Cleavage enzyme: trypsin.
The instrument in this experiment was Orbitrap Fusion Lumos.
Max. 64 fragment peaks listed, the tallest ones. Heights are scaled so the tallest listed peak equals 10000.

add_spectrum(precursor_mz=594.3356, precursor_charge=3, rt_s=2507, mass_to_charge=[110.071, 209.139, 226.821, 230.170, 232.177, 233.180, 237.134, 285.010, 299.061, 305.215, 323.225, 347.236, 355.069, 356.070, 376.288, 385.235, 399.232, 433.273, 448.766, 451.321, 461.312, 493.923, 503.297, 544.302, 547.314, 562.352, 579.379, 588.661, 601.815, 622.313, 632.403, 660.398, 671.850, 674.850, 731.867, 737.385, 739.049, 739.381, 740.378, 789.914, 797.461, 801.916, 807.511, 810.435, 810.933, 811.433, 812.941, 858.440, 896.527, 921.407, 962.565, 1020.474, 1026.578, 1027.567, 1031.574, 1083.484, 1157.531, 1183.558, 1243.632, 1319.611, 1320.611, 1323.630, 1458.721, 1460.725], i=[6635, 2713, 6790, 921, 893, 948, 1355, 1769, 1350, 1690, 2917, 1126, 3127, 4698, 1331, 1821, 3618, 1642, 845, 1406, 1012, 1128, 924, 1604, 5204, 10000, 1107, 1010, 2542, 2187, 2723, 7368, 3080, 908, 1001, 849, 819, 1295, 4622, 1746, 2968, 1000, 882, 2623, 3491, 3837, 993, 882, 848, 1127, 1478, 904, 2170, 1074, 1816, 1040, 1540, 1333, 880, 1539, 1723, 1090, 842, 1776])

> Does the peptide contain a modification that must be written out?
The answer is yes: a TMTpro tag on the N-terminus and a TMTpro tag on K9.

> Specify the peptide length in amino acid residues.
9 residues.

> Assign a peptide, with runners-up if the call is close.
1) (tmtpro)-RFNIHDDQK(tmtpro) (95%)

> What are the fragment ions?
imm(H) = 110.071 | tag ion = 305.215 | y1 = 451.321 | b1 = 461.312 | b6^2+ = 544.302 | y2-NH3 = 562.352 | y2 = 579.379 | p-NH3^3+ = 588.661 | b7^2+ = 601.815